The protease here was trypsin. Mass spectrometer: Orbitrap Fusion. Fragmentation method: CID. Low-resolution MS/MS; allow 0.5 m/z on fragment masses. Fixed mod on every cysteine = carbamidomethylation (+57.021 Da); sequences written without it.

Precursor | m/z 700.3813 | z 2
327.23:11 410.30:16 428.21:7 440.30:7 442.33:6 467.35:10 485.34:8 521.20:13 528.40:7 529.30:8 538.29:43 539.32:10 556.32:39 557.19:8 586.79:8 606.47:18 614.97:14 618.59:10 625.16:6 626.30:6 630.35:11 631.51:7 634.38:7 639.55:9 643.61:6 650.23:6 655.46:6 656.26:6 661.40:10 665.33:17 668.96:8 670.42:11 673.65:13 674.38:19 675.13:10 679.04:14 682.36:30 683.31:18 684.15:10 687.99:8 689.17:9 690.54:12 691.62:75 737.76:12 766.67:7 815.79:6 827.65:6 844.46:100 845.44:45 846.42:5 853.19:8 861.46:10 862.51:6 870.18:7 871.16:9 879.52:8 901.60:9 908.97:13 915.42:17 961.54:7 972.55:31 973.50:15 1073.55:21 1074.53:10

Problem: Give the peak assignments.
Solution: 521.20 y4 | 634.38 y5 | 844.46 y7 | 915.42 y8 | 972.55 y9 | 1073.55 y10 | 327.23 b4 | 428.21 b5 | 485.34 b6 | 556.32 b7 | 879.52 b10 | 410.30 b5-H2O | 467.35 b6-H2O | 538.29 b7-H2O | 861.46 b10-H2O | 691.62 precursor-H2O++ | 539.32 b7-H2O 13C | 557.19 b7 13C | 845.44 y7 13C | 862.51 b10-H2O 13C | 973.50 y9 13C | 1074.53 y10 13C

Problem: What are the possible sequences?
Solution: AALATGAPILCDAR, secure

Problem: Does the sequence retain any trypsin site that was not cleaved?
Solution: None were missed.

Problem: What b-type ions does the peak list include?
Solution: b4, b5, b6, b7 and b10.

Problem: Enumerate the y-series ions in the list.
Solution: y4, y5, y7, y8, y9 and y10.

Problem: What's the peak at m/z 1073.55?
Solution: The m/z 1073.55 peak is y10, meaning the last 10 residues (TGAPILCDAR), charge 1+.